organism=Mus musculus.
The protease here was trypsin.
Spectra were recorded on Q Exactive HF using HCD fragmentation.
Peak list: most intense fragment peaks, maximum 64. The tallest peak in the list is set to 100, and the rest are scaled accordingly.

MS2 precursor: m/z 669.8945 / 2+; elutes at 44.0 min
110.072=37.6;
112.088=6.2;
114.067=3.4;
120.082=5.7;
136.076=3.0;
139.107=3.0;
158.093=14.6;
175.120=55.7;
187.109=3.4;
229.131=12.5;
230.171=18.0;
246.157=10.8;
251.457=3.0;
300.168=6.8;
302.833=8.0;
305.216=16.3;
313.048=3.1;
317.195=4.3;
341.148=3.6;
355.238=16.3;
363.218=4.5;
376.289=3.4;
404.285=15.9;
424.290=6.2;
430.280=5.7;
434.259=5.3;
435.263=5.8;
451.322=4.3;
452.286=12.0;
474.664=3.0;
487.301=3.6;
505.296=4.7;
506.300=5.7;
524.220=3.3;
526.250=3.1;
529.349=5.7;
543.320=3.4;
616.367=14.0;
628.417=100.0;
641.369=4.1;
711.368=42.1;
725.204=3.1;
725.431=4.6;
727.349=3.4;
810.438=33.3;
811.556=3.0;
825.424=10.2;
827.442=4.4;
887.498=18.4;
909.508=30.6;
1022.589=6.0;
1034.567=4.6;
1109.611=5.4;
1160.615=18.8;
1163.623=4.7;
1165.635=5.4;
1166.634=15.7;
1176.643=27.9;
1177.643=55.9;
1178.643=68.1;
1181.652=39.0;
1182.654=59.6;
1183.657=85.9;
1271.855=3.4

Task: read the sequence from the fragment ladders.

Precursor m/z = 669.8945, charge = 2+, neutral mass = 1337.774 Da.

y ions in order from the C-terminus, measured from water plus a proton (19.018):
y1 175.120: +156.102 = R
y2 246.157: +71.037 = A
y3 317.195: +71.038 = A
y4 430.280: +113.085 = L/I
y5 529.349: +99.069 = V
y6 628.417: +99.068 = V
y? 887.498: +259.081 = a gap that may be M + Q (this step gives no order)
How far from the last y ion to MH+? 451.28 = F with the terminal +304.21

The b series goes from the N-terminus, and its starting value is a proton (1.007):
b1 452.286: +451.279 = F with the terminal +304.21
b? 711.368: +259.082 = a gap that may be M + Q (this step gives no order)
b? 810.438: +99.070 = V
b? 909.508: +99.070 = V
b? 1022.589: +113.081 = L/I
What remains between the final b ion and the whole peptide (MH+, less water)? 298.18 = an unread stretch

Partial sequence: (+304.21)-F[259.082]VVLAAR. Leu and Ile weigh the same, so both are written L.

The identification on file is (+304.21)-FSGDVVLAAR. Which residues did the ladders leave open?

SGD weighs 259.080, for the gap of 259.082.
Whole peptide: calculated 1337.763 Da, measured 1337.774.

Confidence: 0.99
Explained peaks: y1 175.120, y2 246.157, y3 317.195, y4 430.280, y5 529.349, y6 628.417, y9 887.498, b1 452.286, b4 711.368, b5 810.438, b6 909.508, b7 1022.589, y1-17 158.093, y2-17 229.131, y3-17 300.168, y7-18 725.431, y7-18(2+) 363.218, a1 424.290, internal-VLAA 355.238, R-17 immonium 112.088, F immonium 120.082, whole tag 305.216